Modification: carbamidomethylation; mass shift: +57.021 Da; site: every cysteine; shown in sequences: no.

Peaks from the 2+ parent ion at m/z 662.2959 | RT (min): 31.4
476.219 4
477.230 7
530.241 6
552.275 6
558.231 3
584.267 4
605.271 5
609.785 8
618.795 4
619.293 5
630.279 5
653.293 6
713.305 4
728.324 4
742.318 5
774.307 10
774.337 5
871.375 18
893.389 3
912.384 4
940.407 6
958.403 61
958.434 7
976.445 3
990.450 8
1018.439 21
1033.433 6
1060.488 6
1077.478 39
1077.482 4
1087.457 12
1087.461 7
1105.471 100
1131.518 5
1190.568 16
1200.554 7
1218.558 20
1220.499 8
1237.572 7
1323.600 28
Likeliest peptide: SPYQEHTDFLS
Certainty: 99%
Mods: none; Precursor mass error: -0.5 ppm; Measured neutral mass: 1322.577 Da; Termini: one end was not made by the enzyme; Order not shown by the fragments: P2-Y3, T7-D8
Ions assigned:
| m/z | ion |
|---|---|
| 976.445 | y8 |
| 618.795 | y10 2+ |
| 476.219 | b4 |
| 605.271 | b5 |
| 742.318 | b6 |
| 958.403 | b8 |
| 1105.471 | b9 |
| 1218.558 | b10 |
| 609.785 | b10 2+ |
| 958.434 | y8-H2O |
| 1087.457 | b9-H2O |
| 1200.554 | b10-H2O |
| 1077.478 | a9 |
| 1190.568 | a10 |
| 653.293 | p-H2O 2+ |
| 1323.600 | p |
| 619.293 | y10 2+ isotope |

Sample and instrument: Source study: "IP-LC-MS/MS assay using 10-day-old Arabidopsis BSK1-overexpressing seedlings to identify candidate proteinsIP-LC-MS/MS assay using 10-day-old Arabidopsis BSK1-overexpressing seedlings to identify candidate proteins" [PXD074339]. Taxonomy: Arabidopsis thaliana. Experimental condition: material: seedlings; time: 10 days; extract: anti-GFP immunoprecipitation. Cleavage enzyme: trypsin. Spectra from timsTOF Pro, fragmentation method CID.